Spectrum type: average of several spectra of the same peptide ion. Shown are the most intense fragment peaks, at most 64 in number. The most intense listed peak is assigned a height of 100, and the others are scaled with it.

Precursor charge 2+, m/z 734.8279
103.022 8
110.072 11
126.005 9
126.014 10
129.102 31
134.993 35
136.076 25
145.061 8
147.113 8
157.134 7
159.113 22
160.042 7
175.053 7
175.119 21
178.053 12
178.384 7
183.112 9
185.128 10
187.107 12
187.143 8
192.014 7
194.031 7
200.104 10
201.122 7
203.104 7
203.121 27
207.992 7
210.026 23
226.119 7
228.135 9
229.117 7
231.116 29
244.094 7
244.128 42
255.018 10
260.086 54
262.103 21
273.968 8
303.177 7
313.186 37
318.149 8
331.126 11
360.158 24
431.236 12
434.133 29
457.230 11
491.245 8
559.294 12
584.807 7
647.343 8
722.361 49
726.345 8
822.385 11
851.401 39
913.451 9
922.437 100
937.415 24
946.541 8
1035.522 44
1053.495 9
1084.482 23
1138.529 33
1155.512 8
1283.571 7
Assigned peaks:
- y1, 175.119
- y3, 303.177
- y4, 431.236
- y5, 559.294
- y6, 722.361
- y7, 851.401
- y8, 922.437
- y9, 1035.522
- y10, 1138.529
- b2, 145.061
- b3, 260.086
- b4, 331.126
- b5, 434.133
- internal IA-CO, 157.134
- internal AC, 175.053
- internal IA, 185.128
- internal QA, 200.104
- internal GDA, 244.094
- immonium Y, 136.076
Match: SGDACIAEYQQAGR, probability 0.99
Molecular formula: C59H93N19O23S; Explained intensity: 44%

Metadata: Organism of origin: Escherichia coli. The fragments were produced by HCD.